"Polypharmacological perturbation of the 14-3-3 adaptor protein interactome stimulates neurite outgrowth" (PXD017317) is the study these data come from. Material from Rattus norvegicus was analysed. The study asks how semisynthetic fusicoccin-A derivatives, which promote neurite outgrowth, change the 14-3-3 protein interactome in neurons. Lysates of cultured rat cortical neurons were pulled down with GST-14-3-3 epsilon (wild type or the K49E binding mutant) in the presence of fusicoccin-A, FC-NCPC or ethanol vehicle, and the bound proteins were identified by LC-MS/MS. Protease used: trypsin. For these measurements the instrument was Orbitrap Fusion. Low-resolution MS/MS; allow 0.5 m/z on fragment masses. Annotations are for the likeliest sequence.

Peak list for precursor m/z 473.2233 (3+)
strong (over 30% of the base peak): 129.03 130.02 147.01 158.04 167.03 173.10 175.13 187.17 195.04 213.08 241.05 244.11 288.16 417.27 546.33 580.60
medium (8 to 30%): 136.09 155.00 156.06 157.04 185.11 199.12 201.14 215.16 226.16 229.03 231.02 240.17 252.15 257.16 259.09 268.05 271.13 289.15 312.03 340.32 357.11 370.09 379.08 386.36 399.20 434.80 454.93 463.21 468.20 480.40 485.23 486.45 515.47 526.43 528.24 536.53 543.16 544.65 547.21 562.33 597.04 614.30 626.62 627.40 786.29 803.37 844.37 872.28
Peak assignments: 175.13 = y1 +R | 288.16 = y2 +L | 417.27 = y3 +E | 546.33 = y4 +E | 803.37 = y6 +QE | 480.40 = y7++ +R | 544.65 = y8++ +E | 580.60 = y9++ +A | 259.09 = b2 +EE | 872.28 = b7 | 399.20 = y3-H2O | 528.24 = y4-H2O | 241.05 = b2-H2O | 231.02 = a2 | 547.21 = y4 iso1
Peptide: EEAERQEEELR (0.99)
Modified residues: none | Elemental formula: C56H92N18O25 | Theoretical neutral mass: 1416.6481 Da | Explained intensity: 33% | Species: Rattus norvegicus | Neutral mass: 1416.648 Da | Order not shown by the fragments: Q6-E7